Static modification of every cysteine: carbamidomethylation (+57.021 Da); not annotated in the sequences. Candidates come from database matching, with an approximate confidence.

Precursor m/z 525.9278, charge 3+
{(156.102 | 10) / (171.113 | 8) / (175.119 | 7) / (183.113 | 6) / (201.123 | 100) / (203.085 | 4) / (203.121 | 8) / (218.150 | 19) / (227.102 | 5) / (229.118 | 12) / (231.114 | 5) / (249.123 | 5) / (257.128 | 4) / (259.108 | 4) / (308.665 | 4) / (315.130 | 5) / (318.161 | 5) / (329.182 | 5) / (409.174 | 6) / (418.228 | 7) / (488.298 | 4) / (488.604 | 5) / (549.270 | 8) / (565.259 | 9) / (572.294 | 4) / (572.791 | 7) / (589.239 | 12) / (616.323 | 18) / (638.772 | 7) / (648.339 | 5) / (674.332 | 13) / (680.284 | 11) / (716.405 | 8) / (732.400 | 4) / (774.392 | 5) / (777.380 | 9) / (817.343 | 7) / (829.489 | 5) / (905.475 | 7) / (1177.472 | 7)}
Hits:
1. DIADQQKEVMAEAK: 99%
PTMs: none
Error: +0.3 ppm
Intensity explained: 57%
Bonds covered: 7 of 13
Protein match: GapR-like DNA-binding domain-containing protein (SPO1033, Q5LUM0)
Precursor neutral mass: 1574.762 Da
Peak labels: a2 at 201.123 | int(MA) at 203.085 | int(VM-CO) at 203.121 | y2 at 218.150 | b2 at 229.118 | int(VM) at 231.114 | int(ADQ) at 315.130 | y3-H2O at 329.182 | y4 at 418.228 | y5 at 549.270 | y10-H2O++ at 572.294 | y10-NH3++ at 572.791 | y6 at 648.339 | y12++ at 674.332 | y7 at 777.380 | y8 at 905.475
Likely co-fragmented peptide: VAMVGDSTHDMMAGR, 3+, precursor 526.57. Ions: b2 at 171.113 | y1 at 175.119 | y5 at 565.259 | y6 at 680.284 | y7 at 817.343 | y11 at 1177.472

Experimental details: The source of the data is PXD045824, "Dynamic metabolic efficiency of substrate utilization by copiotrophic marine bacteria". The study's record names Alteromonas macleodii and Ruegeria pomeroyi DSS-3. Experimental condition: strain: DSS-3; material: cells; medium: glucose + acetate. Cleaved with trypsin. Instrument used: Orbitrap Fusion.